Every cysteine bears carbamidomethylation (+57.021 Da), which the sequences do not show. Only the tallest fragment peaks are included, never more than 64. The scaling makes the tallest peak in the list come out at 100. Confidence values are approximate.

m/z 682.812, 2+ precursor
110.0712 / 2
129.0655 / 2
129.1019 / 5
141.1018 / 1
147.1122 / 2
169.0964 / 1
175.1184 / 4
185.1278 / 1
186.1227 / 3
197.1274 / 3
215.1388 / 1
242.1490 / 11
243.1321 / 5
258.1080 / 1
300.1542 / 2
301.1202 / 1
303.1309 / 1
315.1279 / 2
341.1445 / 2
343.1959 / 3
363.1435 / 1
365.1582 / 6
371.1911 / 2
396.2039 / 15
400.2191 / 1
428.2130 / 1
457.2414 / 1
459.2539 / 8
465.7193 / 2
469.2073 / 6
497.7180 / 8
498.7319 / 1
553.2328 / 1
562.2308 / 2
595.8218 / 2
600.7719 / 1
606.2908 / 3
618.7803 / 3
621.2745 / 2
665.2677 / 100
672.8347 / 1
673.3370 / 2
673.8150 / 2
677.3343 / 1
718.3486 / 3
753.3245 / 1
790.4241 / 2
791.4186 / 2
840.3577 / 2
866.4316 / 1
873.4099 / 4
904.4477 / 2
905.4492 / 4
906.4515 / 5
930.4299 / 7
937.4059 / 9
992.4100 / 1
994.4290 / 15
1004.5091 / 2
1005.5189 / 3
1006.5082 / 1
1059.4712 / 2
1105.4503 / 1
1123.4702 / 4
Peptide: GALEGPSM(ox)M(ox)PGGTK
How sure: secure
Modifications: oxidation on M8 and oxidation on M9
Molecular formula: C55H93N15O21S2
Calculated mass: 1363.6112 Da
Share of listed intensity explained: 35%
Stretches of unproven order: G1-A2, P10-T13
Peak labels:
* 129.0655 = b2
* 129.1019 = y1-H2O
* 147.1122 = y1
* 242.1490 = b3
* 300.1542 = internal LEG
* 343.1959 = a4
* 371.1911 = b4
* 400.2191 = a5
* 428.2130 = b5
* 459.2539 = y5
* 465.7193 = y10-CH4SO 2+
* 469.2073 = y9 2+
* 497.7180 = y10 2+
* 553.2328 = y11-H2O 2+
* 606.2908 = y6
* 618.7803 = y12 2+
* 753.3245 = y7
* 840.3577 = y8
* 873.4099 = y9-CH4SO
* 930.4299 = y10-CH4SO
* 937.4059 = y9
* 994.4290 = y10
* 1059.4712 = y11-CH4SO
* 1105.4503 = y11-H2O
* 1123.4702 = y11

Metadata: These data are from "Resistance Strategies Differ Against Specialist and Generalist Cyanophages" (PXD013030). Conditions of this sample: organism: Synechococcus; treatment: cyanophage infection. The protein sample was treated with trypsin for digestion. Data were collected with HCD fragmentation on Q Exactive.